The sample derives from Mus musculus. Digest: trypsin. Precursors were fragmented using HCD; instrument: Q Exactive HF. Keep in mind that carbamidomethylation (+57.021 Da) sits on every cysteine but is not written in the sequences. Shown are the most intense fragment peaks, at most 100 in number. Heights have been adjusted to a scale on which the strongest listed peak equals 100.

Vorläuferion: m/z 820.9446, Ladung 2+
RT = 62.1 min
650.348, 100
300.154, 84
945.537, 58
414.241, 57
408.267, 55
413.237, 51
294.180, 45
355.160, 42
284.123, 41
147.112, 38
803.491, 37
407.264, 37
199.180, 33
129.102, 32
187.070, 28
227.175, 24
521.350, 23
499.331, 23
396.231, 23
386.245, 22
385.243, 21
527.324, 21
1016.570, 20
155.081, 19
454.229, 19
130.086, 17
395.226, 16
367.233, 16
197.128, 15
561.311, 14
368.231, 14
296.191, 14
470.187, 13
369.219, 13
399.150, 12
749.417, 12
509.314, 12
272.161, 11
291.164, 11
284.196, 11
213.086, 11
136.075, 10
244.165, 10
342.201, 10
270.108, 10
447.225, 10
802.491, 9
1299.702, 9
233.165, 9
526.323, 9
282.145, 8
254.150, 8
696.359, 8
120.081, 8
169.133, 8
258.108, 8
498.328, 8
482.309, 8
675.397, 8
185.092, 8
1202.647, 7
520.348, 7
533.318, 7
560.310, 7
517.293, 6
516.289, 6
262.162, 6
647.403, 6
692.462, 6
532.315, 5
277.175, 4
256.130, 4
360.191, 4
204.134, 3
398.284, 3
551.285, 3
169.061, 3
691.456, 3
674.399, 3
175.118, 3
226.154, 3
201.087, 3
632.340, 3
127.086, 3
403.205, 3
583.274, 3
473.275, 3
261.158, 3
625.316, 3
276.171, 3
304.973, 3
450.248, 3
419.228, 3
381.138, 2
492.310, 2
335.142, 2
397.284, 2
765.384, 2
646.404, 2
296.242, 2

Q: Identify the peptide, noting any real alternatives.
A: LLDPGEAPVVPVYSGK, probability 99%

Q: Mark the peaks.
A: 147.112 y1, 204.134 y2, 291.164 y3, 454.229 y4, 650.348 y6, 749.417 y7, 945.537 y9, 473.275 y9(2+), 1016.570 y10, 1202.647 y12, 1299.702 y13, 227.175 b2, 342.201 b3, 625.316 b6, 696.359 b7, 129.102 y1-18, 130.086 y1-17, 632.340 y6-18, 199.180 a2, 258.108 internal GEA, 270.108 internal DPG, 284.123 internal PGE, 355.160 internal PGEA, 360.191 internal PVY, 367.233 internal APVV, 399.150 internal DPGE, 447.225 internal PVYS, 551.285 internal PGEAPV, 136.075 immonium Y

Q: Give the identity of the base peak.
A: m/z 650.348 is identified as y6, representing the last 6 residues (PVYSGK), charge 1+.

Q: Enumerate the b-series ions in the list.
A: b2, b3, b6 and b7.

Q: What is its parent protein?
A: NFATC2-interacting protein (Nfatc2ip, O09130), residues 105 to 120.

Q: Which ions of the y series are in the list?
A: y1, y2, y3, y4, y6, y7, y9, y10, y12 and y13.